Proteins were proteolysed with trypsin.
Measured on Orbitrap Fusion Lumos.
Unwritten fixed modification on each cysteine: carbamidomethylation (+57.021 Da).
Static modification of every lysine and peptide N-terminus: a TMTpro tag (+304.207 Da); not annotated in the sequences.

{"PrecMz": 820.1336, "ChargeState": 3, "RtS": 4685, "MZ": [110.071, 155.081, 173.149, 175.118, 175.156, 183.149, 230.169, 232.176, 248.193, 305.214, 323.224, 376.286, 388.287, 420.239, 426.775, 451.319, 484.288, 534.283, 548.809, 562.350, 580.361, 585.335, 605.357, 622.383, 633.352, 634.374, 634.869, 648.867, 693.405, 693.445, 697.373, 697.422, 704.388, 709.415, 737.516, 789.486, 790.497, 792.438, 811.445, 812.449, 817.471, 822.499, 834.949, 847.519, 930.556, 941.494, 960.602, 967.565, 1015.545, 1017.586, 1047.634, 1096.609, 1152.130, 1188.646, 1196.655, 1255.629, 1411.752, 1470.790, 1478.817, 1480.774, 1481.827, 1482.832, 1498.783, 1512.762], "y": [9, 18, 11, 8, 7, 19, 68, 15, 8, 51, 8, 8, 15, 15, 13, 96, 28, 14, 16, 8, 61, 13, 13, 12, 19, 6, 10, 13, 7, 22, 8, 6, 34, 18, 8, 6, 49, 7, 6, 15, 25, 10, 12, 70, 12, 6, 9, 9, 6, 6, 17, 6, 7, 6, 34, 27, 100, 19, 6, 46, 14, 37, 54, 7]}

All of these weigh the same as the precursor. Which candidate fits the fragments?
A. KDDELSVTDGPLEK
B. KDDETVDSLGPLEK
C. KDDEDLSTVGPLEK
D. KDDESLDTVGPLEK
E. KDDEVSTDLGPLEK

(B)

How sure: very high
Ions assigned:
ion	m/z
int(GP)	155.081
intact tag	305.214
b2++	426.775
y1	451.319
b3++	484.288
b4++	548.809
y2-H2O	562.350
y2	580.361
b6++	648.867
y3	693.445
b7-H2O++	697.373
b1	737.516
y4	790.497
b10++	834.949
y5	847.519
y6	960.602
b3	967.565
y7	1047.634
b4	1096.609
b7	1411.752
a8	1470.790
b8-H2O	1480.774
b8	1498.783